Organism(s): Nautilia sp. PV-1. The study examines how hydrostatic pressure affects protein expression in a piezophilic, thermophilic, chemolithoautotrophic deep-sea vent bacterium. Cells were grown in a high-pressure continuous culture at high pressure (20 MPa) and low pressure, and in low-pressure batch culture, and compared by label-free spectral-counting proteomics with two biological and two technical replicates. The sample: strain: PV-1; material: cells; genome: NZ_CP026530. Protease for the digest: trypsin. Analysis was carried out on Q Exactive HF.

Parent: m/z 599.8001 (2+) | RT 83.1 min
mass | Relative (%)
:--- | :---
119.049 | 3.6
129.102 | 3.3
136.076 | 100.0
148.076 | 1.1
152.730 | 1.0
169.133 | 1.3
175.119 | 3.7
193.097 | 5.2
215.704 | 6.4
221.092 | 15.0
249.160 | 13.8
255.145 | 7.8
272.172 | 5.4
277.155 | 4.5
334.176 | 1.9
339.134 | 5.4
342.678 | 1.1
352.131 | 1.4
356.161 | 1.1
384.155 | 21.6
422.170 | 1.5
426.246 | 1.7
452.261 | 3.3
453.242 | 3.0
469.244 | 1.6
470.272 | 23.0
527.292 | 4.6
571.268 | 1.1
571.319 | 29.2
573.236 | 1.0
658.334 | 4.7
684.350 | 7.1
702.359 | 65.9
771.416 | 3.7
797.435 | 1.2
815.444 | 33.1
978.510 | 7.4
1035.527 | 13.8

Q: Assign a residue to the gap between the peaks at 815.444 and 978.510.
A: The distance between the peaks is 163.066, which fits the residue mass of tyrosine (Y), 163.063.

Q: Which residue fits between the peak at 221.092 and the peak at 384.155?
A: Gap 163.063: tyrosine (Y), residue mass 163.063.

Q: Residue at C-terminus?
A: Arginine, symbol R.

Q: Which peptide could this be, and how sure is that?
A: YGYIMTPTPR (high)

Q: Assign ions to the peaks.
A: 175.119 [y(1)], 272.172 [y(2)], 470.272 [y(4)], 571.319 [y(5)], 702.359 [y(6)], 815.444 [y(7)], 978.510 [y(8)], 1035.527 [y(9)], 221.092 [b(2)], 384.155 [b(3)], 255.145 [y(2)-NH3], 452.261 [y(4)-H2O], 453.242 [y(4)-NH3], 277.155 [y(5)-H2O++], 684.350 [y(6)-H2O], 342.678 [y(6)-H2O++], 797.435 [y(7)-H2O], 193.097 [a(2)], 356.161 [a(3)], 334.176 [int(GYI)], 136.076 [immonium Y]

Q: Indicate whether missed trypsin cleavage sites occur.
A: No.

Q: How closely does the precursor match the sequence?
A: The m/z should be 599.7999 in theory, so the error is +0.3 ppm.

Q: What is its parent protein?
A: NADH-ubiquinone oxidoreductase 20 kDa subunit (NAMH_1422, B9L626, Nautilia profundicola), residues 43 to 52.